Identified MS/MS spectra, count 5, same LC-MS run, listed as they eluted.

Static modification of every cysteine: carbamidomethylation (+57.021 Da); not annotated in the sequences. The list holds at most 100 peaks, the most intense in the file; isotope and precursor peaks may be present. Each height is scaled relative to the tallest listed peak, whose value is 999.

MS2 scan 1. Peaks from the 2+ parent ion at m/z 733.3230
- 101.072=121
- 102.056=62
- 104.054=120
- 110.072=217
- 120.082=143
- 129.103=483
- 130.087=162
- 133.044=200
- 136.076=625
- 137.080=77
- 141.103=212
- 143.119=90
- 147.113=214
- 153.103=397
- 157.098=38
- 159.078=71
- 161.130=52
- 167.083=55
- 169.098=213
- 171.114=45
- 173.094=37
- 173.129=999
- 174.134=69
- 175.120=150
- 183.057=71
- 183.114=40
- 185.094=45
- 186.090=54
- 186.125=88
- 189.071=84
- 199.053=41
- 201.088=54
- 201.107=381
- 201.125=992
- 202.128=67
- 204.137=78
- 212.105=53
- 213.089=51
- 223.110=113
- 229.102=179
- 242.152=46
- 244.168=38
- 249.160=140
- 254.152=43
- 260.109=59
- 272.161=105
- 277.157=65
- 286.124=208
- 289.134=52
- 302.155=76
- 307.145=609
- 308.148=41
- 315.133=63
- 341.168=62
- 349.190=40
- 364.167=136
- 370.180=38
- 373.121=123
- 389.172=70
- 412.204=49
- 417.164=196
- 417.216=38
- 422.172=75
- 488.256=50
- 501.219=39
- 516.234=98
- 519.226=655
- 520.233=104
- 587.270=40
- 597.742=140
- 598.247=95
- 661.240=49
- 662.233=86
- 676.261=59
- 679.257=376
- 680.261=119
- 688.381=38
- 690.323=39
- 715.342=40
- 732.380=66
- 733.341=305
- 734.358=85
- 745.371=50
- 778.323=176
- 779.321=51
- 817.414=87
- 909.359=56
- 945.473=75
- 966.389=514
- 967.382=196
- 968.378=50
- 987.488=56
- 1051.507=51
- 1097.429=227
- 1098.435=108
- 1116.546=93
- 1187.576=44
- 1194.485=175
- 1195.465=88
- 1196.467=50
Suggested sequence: TVAPMGMVCPDCK
Assignment confidence: 99%
Competing matches: nothing close
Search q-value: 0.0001
Precursor neutral mass: 1464.631 Da
Order not fixed by the main ion series: T1-V2
Ion assignments:
y1: 147.113
y2: 307.145
y3: 422.172
y4: 519.226
y5: 679.257
y6: 778.323
y7: 909.359
y8: 966.389
y9: 1097.429
y10: 1194.485
y10++: 597.742
b2: 201.125
b3: 272.161
y1-H2O: 129.103
y1-NH3: 130.087
y2-H2O: 289.134
y4-H2O: 501.219
y5-H2O: 661.240
y5-NH3: 662.233
b2-H2O: 183.114
b3-H2O: 254.152
a2: 173.129
a3: 244.168
internal AP-CO: 141.103
internal VA-CO: 143.119
internal AP: 169.098
internal VA: 171.114
internal PD-CO: 185.094
internal MG: 189.071
internal PM-CO: 201.107
internal PD: 213.089
internal PM: 229.102
internal VC: 260.109
internal PMG: 286.124
internal CPD: 373.121
internal PMGM: 417.164
internal PMGMV: 516.234
internal PMGMVC: 676.261
immonium M: 104.054
immonium C(cam): 133.044
a2 13C: 174.134
b2 13C: 202.128
y2 13C: 308.148
y4 13C: 520.233
y10++ 13C: 598.247
y5 13C: 680.261
y6 13C: 779.321
y9 13C: 1098.435

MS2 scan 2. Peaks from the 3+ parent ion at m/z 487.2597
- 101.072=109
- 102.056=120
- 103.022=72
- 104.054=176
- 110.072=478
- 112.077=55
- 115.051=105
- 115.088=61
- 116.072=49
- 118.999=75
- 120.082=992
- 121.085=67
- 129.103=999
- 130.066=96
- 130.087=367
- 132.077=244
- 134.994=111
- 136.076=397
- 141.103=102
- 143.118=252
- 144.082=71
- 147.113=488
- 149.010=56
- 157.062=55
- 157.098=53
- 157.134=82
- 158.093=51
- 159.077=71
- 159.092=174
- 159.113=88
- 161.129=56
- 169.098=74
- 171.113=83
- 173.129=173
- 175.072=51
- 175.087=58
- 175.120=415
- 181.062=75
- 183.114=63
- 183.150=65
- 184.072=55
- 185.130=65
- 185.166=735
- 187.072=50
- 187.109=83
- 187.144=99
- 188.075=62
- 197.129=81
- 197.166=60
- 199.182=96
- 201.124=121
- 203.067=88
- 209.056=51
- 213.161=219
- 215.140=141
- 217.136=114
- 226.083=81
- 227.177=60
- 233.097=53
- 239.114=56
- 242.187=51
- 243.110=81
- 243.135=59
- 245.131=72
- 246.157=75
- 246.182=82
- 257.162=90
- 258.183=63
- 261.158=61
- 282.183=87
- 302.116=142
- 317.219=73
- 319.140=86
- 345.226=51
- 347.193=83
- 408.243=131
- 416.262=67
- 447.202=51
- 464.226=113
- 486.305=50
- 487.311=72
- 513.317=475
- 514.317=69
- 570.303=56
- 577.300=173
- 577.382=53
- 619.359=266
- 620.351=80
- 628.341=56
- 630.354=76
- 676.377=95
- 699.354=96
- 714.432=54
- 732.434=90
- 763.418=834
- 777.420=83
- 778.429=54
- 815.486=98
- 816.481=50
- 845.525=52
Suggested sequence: NQSDSITHFIAVK
Assignment confidence: 99%
Competing matches: nothing close
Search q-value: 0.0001
Precursor neutral mass: 1458.757 Da
Order not fixed by the main ion series: N1-Q2, S3-I6, H8-I10
Ion assignments:
y1: 147.113
y2: 246.182
y3: 317.219
y3++: 159.113
y6: 714.432
y7: 815.486
y7++: 408.243
b2: 243.110
y1-H2O: 129.103
y1-NH3: 130.087
b2-NH3: 226.083
immonium Q: 101.072
immonium H: 110.072
immonium F: 120.082
immonium F 13C: 121.085

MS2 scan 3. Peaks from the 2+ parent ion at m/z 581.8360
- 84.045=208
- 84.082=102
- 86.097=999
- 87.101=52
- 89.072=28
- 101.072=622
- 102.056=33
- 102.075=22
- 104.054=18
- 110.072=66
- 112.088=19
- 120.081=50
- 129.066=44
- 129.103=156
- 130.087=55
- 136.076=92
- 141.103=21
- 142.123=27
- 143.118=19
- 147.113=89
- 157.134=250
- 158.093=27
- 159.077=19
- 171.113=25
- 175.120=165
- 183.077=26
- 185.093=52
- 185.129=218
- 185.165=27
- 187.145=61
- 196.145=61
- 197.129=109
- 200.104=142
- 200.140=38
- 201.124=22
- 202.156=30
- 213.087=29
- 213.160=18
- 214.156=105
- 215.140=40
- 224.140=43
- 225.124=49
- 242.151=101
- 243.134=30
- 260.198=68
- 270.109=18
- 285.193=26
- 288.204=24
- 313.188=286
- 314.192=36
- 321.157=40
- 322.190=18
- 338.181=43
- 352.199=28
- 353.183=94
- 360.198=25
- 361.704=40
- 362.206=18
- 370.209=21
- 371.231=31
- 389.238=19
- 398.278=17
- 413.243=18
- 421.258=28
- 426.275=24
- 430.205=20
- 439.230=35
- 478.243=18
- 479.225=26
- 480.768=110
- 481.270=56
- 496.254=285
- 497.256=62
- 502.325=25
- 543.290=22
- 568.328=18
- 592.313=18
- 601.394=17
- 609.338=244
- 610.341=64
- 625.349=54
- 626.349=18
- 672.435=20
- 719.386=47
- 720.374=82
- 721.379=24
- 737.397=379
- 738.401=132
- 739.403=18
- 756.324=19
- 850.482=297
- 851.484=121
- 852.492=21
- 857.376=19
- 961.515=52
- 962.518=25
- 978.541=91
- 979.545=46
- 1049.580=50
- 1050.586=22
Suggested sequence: LAQIQLGTYR
Assignment confidence: 99%
Competing matches: nothing close
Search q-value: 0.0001
Precursor neutral mass: 1161.657 Da
Order not fixed by the main ion series: none
Ion assignments:
y1: 175.120
y2: 338.181
y3: 439.230
y4: 496.254
y5: 609.338
y6: 737.397
y7: 850.482
y8: 978.541
y9: 1049.580
b2: 185.129
b3: 313.188
b4: 426.275
y1-NH3: 158.093
y2-NH3: 321.157
y4-H2O: 478.243
y4-NH3: 479.225
y5-NH3: 592.313
y6-H2O: 719.386
y6-NH3: 720.374
y6-H2O++: 360.198
y8-NH3: 961.515
y8-H2O++: 480.768
a2: 157.134
a3: 285.193
a4: 398.278
internal LG-CO: 143.118
internal GT: 159.077
internal LG: 171.113
internal AQ: 200.104
internal QI-CO: 214.156
internal QI: 242.151
internal QIQ: 370.209
immonium Q-NH3: 84.045
immonium L/I: 86.097
immonium Q: 101.072
immonium R-NH3: 112.088
immonium Y: 136.076
immonium L/I 13C: 87.101
immonium Q 13C: 102.075
b3 13C: 314.192
y8-H2O++ 13C: 481.270
y4 13C: 497.256
y5 13C: 610.341
y6-NH3 13C: 721.379
y6 13C: 738.401
y6 13C2: 739.403
y7 13C: 851.484
y7 13C2: 852.492
y8-NH3 13C: 962.518
y8 13C: 979.545
y9 13C: 1050.586
Probably mixed in: ITGRDPQSDVAVIEIK, charge 3, m/z 580.99; its peaks: y1 147.113, b2 215.140, y2 260.198, y3 389.238, y4 502.325, b5 543.290, y5 601.394, y6 672.435

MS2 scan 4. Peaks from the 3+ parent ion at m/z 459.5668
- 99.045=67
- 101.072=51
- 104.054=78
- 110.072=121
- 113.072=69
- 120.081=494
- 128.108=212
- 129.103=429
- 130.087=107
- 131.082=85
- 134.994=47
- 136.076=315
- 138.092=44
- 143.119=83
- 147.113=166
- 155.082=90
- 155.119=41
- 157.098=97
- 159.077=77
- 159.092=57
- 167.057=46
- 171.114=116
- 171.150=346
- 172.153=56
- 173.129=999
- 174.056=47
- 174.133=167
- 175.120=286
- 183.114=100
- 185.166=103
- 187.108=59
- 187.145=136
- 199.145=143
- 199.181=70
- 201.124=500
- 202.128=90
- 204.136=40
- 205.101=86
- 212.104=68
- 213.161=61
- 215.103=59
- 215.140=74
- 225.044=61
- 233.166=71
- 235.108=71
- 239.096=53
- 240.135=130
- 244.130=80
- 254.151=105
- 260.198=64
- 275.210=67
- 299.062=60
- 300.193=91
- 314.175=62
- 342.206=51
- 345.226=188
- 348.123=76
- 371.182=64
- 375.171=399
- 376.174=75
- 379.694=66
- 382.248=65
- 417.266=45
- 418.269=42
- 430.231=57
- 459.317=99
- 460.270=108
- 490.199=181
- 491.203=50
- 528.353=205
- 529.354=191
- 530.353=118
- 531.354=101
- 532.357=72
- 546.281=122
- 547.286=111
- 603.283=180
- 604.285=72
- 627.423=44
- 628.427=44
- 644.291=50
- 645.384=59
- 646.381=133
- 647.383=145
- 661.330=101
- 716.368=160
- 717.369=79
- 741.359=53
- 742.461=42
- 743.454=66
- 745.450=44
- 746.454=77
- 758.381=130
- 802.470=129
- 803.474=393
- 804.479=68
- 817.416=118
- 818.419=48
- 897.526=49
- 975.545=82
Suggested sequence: GTVVDFPNSDAVR
Assignment confidence: 90%
Competing matches: nothing close
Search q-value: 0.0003
Precursor neutral mass: 1375.679 Da
Order not fixed by the main ion series: G1-T2, V3-F6, N8-D10, A11-V12
Ion assignments:
y1: 175.120
y3: 345.226
y6: 661.330
y7: 758.381
y7++: 379.694
b2: 159.077
b7: 716.368
y7-NH3: 741.359
y7-NH3++: 371.182
b3-H2O: 240.135
a2: 131.082
immonium F: 120.081
b7 13C: 717.369

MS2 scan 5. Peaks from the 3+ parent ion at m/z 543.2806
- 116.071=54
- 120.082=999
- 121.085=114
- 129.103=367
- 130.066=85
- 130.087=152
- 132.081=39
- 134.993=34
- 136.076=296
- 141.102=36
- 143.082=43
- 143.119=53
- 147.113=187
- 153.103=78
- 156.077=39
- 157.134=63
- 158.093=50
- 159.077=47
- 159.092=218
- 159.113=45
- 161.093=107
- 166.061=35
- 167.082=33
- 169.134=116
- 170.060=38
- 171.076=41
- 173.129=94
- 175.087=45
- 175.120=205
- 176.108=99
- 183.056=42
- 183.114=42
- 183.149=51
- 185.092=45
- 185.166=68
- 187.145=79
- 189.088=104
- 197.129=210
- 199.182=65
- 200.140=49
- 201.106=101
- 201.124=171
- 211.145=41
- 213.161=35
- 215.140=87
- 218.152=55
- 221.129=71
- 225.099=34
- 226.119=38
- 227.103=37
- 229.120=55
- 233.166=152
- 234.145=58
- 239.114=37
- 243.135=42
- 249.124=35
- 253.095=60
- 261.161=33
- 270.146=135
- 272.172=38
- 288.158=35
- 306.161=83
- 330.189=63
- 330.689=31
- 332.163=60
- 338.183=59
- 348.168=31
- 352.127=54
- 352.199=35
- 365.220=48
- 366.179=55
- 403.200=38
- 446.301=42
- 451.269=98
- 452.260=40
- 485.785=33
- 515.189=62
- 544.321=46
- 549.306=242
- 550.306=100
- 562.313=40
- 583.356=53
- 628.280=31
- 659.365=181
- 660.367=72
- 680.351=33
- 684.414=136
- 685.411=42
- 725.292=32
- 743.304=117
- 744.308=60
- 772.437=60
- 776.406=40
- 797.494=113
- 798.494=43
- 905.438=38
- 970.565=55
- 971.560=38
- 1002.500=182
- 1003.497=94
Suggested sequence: FLLDHPELVEEMR
Assignment confidence: 99%
Competing matches: nothing close
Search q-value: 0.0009
Precursor neutral mass: 1626.820 Da
Order not fixed by the main ion series: F1-L2, L3-H5, V9-E11
Ion assignments:
y1: 175.120
y2: 306.161
y5++: 332.163
y6: 776.406
y7: 905.438
y8: 1002.500
b2: 261.161
y1-NH3: 158.093
a2: 233.166
internal LDH: 366.179
immonium F: 120.082
immonium F 13C: 121.085
y8 13C: 1003.497

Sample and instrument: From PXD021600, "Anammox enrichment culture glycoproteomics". Species in the dataset: Candidatus Kuenenia stuttgartensis and Candidatus Brocadia sapporoensis. The study characterises the surface-layer protein glycosylation of anammox bacteria, mainly Ca. Kuenenia stuttgartiensis, using a new untargeted glycoproteomics approach that bins glycan masses from high-resolution shotgun proteomics data. Enrichment culture biomass and a gel-isolated putative surface-layer protein of Ca. Brocadia sapporoensis were analysed. Conditions of this sample: material: enrichment culture biomass. Cleavage enzyme: trypsin. MS2 spectra: HCD, acquired on Q Exactive.